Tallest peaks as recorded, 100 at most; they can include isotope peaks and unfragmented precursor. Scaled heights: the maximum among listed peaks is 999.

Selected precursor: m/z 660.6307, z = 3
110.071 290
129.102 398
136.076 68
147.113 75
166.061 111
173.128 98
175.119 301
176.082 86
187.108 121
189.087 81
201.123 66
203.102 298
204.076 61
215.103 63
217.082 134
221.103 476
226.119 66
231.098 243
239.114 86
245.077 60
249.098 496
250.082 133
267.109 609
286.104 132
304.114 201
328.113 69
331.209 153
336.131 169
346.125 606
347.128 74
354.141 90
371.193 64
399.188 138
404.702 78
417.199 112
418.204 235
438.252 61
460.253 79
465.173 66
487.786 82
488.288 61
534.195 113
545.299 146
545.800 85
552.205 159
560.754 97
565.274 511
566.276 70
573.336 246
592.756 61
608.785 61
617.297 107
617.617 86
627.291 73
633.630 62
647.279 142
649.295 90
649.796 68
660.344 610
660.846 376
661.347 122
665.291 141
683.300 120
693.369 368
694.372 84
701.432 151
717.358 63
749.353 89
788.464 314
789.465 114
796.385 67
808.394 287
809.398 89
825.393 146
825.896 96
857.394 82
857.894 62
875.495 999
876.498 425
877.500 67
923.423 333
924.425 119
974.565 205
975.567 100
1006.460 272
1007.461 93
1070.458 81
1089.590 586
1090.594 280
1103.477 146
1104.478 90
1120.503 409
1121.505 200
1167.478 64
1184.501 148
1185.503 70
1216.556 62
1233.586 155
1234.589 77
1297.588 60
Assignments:
ion	m/z
imm. H	110.07
y1	175.12
a2	239.11
b2-H2O	249.10
b2	267.11
internal SES-H2O	286.10
internal SES	304.11
b3-H2O	336.13
b3	354.14
y6++	404.70
internal SESL	417.20
y3	418.20
b4-H2O	465.17
b5-H2O	552.21
y9-CH4SO++	560.75
y4	565.27
y4 isotope	566.28
y9++	592.76
y10-CH4SO++	617.30
y15+++	617.62
y10++	649.30
y10++ isotope	649.80
b6-H2O	665.29
b6	683.30
y5	693.37
y5 isotope	694.37
y12-CH4SO++	717.36
y12++	749.35
b7	796.39
y6	808.39
y6 isotope	809.40
y14-CH4SO++	825.39
y14-CH4SO++ isotope	825.90
y14++	857.39
y14++ isotope	857.89
y7	923.42
y7 isotope	924.43
y8-CH4SO	1006.46
y8-CH4SO isotope	1007.46
y8	1070.46
y9-CH4SO	1120.50
y9-CH4SO isotope	1121.51
y9-NH3	1167.48
y9	1184.50
y9 isotope	1185.50
y10-CH4SO	1233.59
y10-CH4SO isotope	1234.59
y10	1297.59
Assignment: EHSESLLNM(+15.99)DDKFNER
Confidence: 99%
Precursor mass error: +0.6 ppm
Share of listed intensity explained: 45%
Measured neutral mass: 1978.870 Da
Order taken from the database: S5-L6, N14-E15

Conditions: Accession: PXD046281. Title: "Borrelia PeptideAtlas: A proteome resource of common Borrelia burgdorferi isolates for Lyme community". The sample analysed here came from Borreliella burgdorferi. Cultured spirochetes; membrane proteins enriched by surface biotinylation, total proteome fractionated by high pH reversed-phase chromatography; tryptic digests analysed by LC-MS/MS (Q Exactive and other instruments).